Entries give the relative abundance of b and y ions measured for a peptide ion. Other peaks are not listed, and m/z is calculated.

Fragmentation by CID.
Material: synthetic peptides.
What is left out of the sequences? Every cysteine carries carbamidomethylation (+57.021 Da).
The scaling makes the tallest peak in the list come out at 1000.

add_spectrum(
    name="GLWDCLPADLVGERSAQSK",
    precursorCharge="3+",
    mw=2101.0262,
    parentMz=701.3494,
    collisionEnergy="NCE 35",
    mz_values=np.array([217.124, 234.145, 260.640, 357.192, 362.203, 403.212, 431.723, 472.219, 481.257, 520.273, 537.799, 595.312, 630.831, 632.250, 676.374, 679.357, 735.899, 745.334, 805.416, 815.914, 835.404, 842.387, 862.438, 873.428, 913.424, 934.952, 961.506, 966.468, 978.468, 1028.451, 1074.590, 1141.535, 1189.617, 1240.603, 1260.654, 1297.625, 1357.707, 1426.667]),
    intensity_values=np.array([1, 1, 1, 43, 2, 1, 16, 64, 10, 1, 32, 9, 6, 63, 9, 391, 182, 110, 2, 627, 2, 3, 8, 1000, 5, 2, 3, 506, 6, 2, 6, 2, 1, 2, 1, 1, 1, 1]),
    assignment=["y4^2+", "y2", "y5^2+", "b3", "y3", "y7^2+", "y8^2+", "b4", "y9^2+", "y5", "y10^2+", "y11^2+", "y12^2+", "b5", "y6", "y13^2+", "y14^2+", "b6", "y7", "y15^2+", "b15^2+", "b7", "y8", "y16^2+", "b8", "b17^2+", "y9", "y17^2+", "b18^2+", "b9", "y10", "b10", "y11", "b11", "y12", "b12", "y13", "b13"]
)

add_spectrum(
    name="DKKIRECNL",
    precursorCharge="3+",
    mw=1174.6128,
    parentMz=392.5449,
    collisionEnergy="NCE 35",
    mz_values=np.array([132.102, 243.158, 244.129, 246.145, 321.208, 346.163, 402.705, 406.175, 465.745, 485.308, 522.766, 530.800, 535.218, 641.409, 691.319, 770.452, 804.403]),
    intensity_values=np.array([39, 3, 19, 10, 17, 14, 10, 7, 74, 19, 1000, 34, 11, 1, 2, 1, 1]),
    assignment=["y1", "b4^2+", "b2", "y2", "b5^2+", "y5^2+", "y6^2+", "y3", "b7^2+", "b4", "b8^2+", "y8^2+", "y4", "b5", "y5", "b6", "y6"]
)

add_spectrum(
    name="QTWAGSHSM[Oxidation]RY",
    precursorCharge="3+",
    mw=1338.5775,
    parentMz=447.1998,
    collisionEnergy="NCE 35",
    mz_values=np.array([182.081, 230.114, 243.112, 286.628, 338.182, 355.158, 384.675, 416.193, 427.185, 428.191, 462.703, 485.218, 487.230, 544.251, 555.743, 572.250, 579.759, 606.267, 631.283, 709.309]),
    intensity_values=np.array([14, 34, 11, 1, 7, 50, 7, 9, 1000, 427, 409, 18, 8, 1, 443, 43, 12, 52, 6, 4]),
    assignment=["y1", "b2", "y3^2+", "y4^2+", "y2", "y5^2+", "b7^2+", "b3", "y7^2+", "b8^2+", "y8^2+", "y3", "b4", "b5", "y9^2+", "y4", "b10^2+", "y10^2+", "b6", "y5"]
)

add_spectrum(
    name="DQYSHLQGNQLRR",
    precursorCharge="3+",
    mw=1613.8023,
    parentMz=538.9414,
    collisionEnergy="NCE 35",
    mz_values=np.array([166.114, 175.119, 222.656, 244.093, 286.685, 316.127, 331.220, 372.217, 372.669, 407.156, 436.246, 436.698, 444.304, 465.209, 492.789, 522.231, 561.318, 572.363, 586.260, 604.834, 631.247, 686.366, 686.406, 720.853, 743.427, 744.331, 750.395, 871.486, 872.390, 929.411, 984.570, 1043.454, 1171.513, 1284.597, 1440.698]),
    intensity_values=np.array([1, 11, 1, 118, 2, 1, 3, 48, 48, 28, 96, 96, 4, 1, 176, 20, 185, 2, 6, 490, 12, 1000, 1000, 21, 2, 13, 4, 1, 7, 1, 1, 1, 1, 1, 1]),
    assignment=["y2^2+", "y1", "y3^2+", "b2", "y4^2+", "b5^2+", "y2", "y6^2+", "b6^2+", "b3", "y7^2+", "b7^2+", "y3", "b8^2+", "y8^2+", "b9^2+", "y9^2+", "y4", "b10^2+", "y10^2+", "b5", "y11^2+", "y5", "b12^2+", "y6", "b6", "y12^2+", "y7", "b7", "b8", "y8", "b9", "b10", "b11", "b12"]
)

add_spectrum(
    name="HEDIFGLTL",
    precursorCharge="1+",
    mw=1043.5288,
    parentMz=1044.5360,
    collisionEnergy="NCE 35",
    mz_values=np.array([346.234, 382.136, 403.255, 495.220, 550.324, 642.288, 663.408, 699.310, 778.435, 812.394, 907.477, 913.441]),
    intensity_values=np.array([16, 73, 4, 116, 21, 207, 28, 175, 14, 1000, 7, 514]),
    assignment=["y3", "b3", "y4", "b4", "y5", "b5", "y6", "b6", "y7", "b7", "y8", "b8"]
)

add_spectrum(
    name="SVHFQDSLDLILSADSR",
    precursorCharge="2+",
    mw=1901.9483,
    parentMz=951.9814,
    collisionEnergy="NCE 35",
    mz_values=np.array([324.167, 377.178, 448.215, 471.235, 495.267, 515.235, 535.247, 571.777, 595.325, 599.294, 628.320, 648.331, 714.321, 716.868, 728.378, 761.415, 790.402, 801.353, 821.410, 858.931, 874.499, 908.465, 914.437, 989.526, 1029.464, 1102.610, 1142.548, 1189.642, 1255.632, 1304.669, 1368.716, 1432.728, 1455.748, 1526.785, 1579.796, 1641.812, 1716.855, 1728.844, 1815.924]),
    intensity_values=np.array([84, 35, 36, 65, 7, 2, 202, 6, 1, 75, 2, 356, 155, 14, 10, 178, 9, 39, 11, 1000, 228, 59, 102, 186, 157, 81, 161, 243, 282, 234, 185, 186, 82, 14, 255, 96, 3, 10, 1]),
    assignment=["b3", "y3", "y4", "b4", "y9^2+", "b9^2+", "y5", "b10^2+", "y11^2+", "b5", "b11^2+", "y6", "b6", "y13^2+", "b13^2+", "y7", "y14^2+", "b7", "b15^2+", "y15^2+", "y8", "y16^2+", "b8", "y9", "b9", "y10", "b10", "y11", "b11", "y12", "b12", "y13", "b13", "b14", "y14", "b15", "y15", "b16", "y16"]
)

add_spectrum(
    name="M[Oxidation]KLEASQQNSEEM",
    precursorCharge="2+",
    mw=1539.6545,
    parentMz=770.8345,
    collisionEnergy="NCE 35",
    mz_values=np.array([276.138, 279.101, 389.222, 408.144, 495.176, 518.264, 523.750, 567.266, 589.301, 609.218, 631.788, 676.333, 696.309, 697.317, 737.277, 804.392, 865.336, 932.451, 952.368, 1023.405, 1046.494, 1133.526, 1152.447, 1262.568, 1265.531, 1391.611, 1393.626]),
    intensity_values=np.array([70, 74, 75, 33, 56, 282, 22, 59, 392, 130, 151, 225, 1000, 115, 333, 277, 152, 278, 373, 307, 218, 116, 119, 306, 133, 16, 19]),
    assignment=["b2", "y2", "b3", "y3", "y4", "b4", "b9^2+", "b10^2+", "b5", "y5", "b11^2+", "b6", "b12^2+", "y12^2+", "y6", "b7", "y7", "b8", "y8", "y9", "b9", "b10", "y10", "b11", "y11", "b12", "y12"]
)